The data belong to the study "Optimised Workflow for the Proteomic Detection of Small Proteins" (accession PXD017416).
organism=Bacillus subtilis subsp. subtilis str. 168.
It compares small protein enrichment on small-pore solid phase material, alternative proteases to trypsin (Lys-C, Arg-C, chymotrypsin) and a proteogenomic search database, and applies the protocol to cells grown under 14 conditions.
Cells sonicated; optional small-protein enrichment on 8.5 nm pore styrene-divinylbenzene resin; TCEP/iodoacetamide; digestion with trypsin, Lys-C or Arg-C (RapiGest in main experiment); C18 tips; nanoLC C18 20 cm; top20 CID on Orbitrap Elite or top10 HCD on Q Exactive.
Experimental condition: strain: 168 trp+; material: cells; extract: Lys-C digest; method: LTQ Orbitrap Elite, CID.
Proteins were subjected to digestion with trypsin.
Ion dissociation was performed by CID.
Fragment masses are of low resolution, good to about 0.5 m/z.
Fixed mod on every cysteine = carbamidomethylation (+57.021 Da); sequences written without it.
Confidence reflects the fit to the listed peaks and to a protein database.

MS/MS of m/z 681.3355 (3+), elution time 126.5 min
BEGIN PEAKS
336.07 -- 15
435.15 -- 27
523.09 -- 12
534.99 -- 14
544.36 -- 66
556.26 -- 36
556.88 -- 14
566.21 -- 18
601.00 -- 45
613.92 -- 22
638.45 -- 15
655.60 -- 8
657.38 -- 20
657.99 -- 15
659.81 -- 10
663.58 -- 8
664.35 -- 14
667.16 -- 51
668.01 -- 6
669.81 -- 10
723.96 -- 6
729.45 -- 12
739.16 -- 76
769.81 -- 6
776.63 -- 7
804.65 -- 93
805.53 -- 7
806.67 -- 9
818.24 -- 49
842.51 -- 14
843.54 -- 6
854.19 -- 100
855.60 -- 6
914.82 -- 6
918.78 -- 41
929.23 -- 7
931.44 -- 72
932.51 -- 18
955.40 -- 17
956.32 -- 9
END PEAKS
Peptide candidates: {"(+43.01)-YEVMYIIRPNIDEESK": "90%"}
PTMs: carbamylation on the N-terminus; Formula: C90H140N22O30S; Monoisotopic mass: 2040.9826 Da; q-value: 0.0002; From protein: Small ribosomal subunit protein bS6 (rpsF, P21468); Position in protein: 4-19; Species: Bacillus subtilis
Explained peaks: {"931.44": "y8", "544.36": "y9^2+", "601.00": "y10^2+", "657.38": "y11^2+", "739.16": "y12^2+", "804.65": "y13^2+", "854.19": "y14^2+", "918.78": "y15^2+", "336.07": "b2", "435.15": "b3", "566.21": "b4", "955.40": "b7", "556.26": "b8^2+", "932.51": "y8 isotope", "956.32": "b7 isotope"}